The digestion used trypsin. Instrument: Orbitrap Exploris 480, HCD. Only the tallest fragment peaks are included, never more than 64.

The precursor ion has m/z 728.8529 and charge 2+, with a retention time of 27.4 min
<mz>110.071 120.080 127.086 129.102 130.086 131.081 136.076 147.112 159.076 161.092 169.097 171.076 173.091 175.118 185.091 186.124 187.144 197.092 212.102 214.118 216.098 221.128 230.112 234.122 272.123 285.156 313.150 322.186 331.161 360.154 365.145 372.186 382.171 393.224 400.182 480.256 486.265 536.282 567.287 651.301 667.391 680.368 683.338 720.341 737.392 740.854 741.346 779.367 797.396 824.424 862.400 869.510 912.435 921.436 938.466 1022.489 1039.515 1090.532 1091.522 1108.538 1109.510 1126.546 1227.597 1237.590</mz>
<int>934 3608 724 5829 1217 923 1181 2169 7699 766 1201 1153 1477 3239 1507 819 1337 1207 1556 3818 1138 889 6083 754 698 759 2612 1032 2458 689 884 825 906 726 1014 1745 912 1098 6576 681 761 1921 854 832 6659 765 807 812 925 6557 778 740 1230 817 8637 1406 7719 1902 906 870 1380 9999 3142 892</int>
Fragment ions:
175.118  y1 +R
322.186  y2 +F
393.224  y3 +A
480.256  y4 +S
567.287  y5 +S
680.368  y6 +I
737.392  y7 +G
824.424  y8 +S
938.466  y9 +N
1039.515  y10 +T
1126.546  y11 +S
1227.597  y12 +T
159.076  b2 +TG
230.112  b3 +A
331.161  b4 +T
921.436  y9-NH3
1022.489  y10-NH3
1108.538  y11-H2O
1109.510  y11-NH3
212.102  b3-H2O
313.150  b4-H2O
400.182  b5-H2O
131.081  a2
720.341  p-NH3 2+
173.091  int. AT
216.098  int. TN
372.186  int. NSGI
120.080  imm. F
Putative peptide: TGATSTNSGISSAFR
Assignment confidence: 0.99
Modifications: none
Error: -2.8 ppm
Order not fixed by the main ion series: T1-G2